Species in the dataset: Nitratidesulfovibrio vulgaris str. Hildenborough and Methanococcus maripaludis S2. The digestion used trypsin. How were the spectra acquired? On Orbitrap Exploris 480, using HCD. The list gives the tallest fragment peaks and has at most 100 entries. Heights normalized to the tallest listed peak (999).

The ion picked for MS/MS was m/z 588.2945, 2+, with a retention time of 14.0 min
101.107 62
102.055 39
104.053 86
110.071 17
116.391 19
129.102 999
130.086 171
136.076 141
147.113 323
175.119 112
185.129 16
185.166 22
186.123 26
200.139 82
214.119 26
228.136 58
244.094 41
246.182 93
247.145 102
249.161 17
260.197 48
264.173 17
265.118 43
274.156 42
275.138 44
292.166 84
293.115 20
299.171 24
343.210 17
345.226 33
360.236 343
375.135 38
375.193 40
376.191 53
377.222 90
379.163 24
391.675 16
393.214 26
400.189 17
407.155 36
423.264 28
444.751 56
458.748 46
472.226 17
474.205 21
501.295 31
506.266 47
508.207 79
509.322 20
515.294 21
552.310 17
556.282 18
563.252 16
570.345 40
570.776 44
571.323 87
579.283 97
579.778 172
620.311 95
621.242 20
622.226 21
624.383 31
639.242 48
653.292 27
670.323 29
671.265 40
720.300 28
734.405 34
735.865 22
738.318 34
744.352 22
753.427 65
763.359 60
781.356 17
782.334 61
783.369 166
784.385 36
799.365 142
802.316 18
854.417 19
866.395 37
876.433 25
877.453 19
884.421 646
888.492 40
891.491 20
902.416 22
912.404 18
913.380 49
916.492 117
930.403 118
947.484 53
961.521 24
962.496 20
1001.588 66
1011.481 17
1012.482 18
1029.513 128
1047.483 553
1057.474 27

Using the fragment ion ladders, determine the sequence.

With a charge of 2+, the precursor at m/z 588.2945 amounts to 1174.574 Da as a neutral molecule.

y series read C-terminus first; origin at water plus a proton (19.018):
y1 147.113: +128.095 = K
y2 246.182: +99.069 = V
y3 377.222: +131.040 = M
y4 506.266: +129.044 = E
y5 620.311: +114.045 = N
y6 783.369: +163.058 = Y
y7 884.421: +101.052 = T
y8 1047.483: +163.062 = Y
Gap from the last y ion to MH+: 128.10 = K

b ladder, read from the N-terminal end, beginning with a proton (1.007):
b2 292.166: +291.159 = a mass that would fit K + Y
b3 393.214: +101.048 = T
b4 556.282: +163.068 = Y
b5 670.323: +114.041 = N
b6 799.365: +129.042 = E
b7 930.403: +131.038 = M
Final b -> MH+ less water: 227.17 = a mass that would fit K + V

The peptide KYTYNEMVK is the match, with a theoretical mass of 1174.569 Da.

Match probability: 99%
Peak assignments: [(101.107, "a1"), (102.055, "imm E"), (104.053, "imm M"), (129.102, "y1-18"), (130.086, "y1-17"), (136.076, "imm Y"), (147.113, "y1"), (244.094, "internal NE"), (246.182, "y2"), (264.173, "a2"), (265.118, "internal YT"), (274.156, "b2-18"), (275.138, "b2-17"), (292.166, "b2"), (375.135, "internal NEM"), (376.191, "b3-17"), (377.222, "y3"), (379.163, "internal TYN"), (391.675, "b6-17^2"), (393.214, "b3"), (400.189, "b6^2"), (407.155, "internal YNE"), (474.205, "internal NEMV"), (506.266, "y4"), (508.207, "internal TYNE"), (556.282, "b4"), (579.283, "p-18^2"), (579.778, "p-17^2"), (620.311, "y5"), (653.292, "b5-17"), (670.323, "b5"), (781.356, "b6-18"), (782.334, "b6-17"), (783.369, "y6"), (799.365, "b6"), (884.421, "y7"), (902.416, "a7"), (913.380, "b7-17"), (930.403, "b7"), (1047.483, "y8")]
Probably mixed in: RKPIEEYLK, charge 2, m/z 588.35; its peaks: y2 260.197, y3 423.264, b5 624.383, b6 753.427, b7 916.492